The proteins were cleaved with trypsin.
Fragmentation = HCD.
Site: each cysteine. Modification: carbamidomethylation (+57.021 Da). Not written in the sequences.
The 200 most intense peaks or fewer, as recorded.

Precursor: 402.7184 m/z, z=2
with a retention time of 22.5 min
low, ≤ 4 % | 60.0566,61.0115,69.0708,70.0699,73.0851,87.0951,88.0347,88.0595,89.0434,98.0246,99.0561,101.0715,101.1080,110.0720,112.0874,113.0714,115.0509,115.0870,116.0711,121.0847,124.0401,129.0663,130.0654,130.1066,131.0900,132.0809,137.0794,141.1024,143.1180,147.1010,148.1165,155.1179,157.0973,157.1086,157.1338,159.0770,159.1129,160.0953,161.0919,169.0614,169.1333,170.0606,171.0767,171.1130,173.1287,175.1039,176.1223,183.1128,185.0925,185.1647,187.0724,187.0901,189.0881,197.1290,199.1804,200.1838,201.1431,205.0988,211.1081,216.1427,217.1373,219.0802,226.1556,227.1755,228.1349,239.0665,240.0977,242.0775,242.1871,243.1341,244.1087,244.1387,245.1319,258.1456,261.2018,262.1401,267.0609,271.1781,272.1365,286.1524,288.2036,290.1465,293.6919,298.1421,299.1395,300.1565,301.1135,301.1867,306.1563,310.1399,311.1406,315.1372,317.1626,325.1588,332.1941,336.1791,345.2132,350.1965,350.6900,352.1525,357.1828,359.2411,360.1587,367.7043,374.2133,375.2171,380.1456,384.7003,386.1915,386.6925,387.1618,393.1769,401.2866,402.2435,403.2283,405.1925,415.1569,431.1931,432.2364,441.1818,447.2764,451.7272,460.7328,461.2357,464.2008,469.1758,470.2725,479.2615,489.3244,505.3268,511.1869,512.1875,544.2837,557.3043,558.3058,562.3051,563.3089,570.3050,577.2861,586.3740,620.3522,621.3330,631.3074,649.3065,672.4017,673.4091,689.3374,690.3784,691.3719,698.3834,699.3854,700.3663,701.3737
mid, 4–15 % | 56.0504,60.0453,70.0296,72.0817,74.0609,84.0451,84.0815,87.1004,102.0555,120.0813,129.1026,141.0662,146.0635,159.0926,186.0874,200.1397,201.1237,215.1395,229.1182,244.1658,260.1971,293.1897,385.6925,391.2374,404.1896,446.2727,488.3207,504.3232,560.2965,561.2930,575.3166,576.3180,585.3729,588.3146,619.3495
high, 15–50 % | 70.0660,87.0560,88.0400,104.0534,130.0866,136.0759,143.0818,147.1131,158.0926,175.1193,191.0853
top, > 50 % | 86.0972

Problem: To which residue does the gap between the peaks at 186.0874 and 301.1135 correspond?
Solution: The separation is 115.0261, consistent with aspartate (D) at residue mass 115.0269.

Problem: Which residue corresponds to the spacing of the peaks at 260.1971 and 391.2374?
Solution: The separation is 131.0403, consistent with methionine (M) at residue mass 131.0405.

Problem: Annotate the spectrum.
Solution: y1 = 147.1131, y2 = 260.1971, y3 = 391.2374, y4 = 504.3232, y5 = 619.3495, b2 = 186.0874, b3 = 301.1135, y1-18 = 129.1026, y1-17 = 130.0866, y2-18 = 242.1871, y3-17 = 374.2133, b2-17 = 169.0614, a1 = 87.0560, a2 = 158.0926, internal ADL = 300.1565, internal DLM = 360.1587, internal ADLM = 431.1931, immonium K-17 = 84.0815, immonium L/I = 86.0972, immonium D = 88.0400, immonium K = 101.1080, immonium M = 104.0534, immonium L/I+i = 87.1004, immonium D+i = 89.0434, y1-18+i = 130.1066, y1-17+i = 131.0900, y1+i = 148.1165, b2+i = 187.0901, y2+i = 261.2018, y3-17+i = 375.2171, y4+i = 505.3268, y5+i = 620.3522

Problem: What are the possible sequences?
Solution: NADLMIK
Match confidence: 99%

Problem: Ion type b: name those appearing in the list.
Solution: b2 and b3.

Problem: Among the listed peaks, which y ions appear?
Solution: y1, y2, y3, y4 and y5.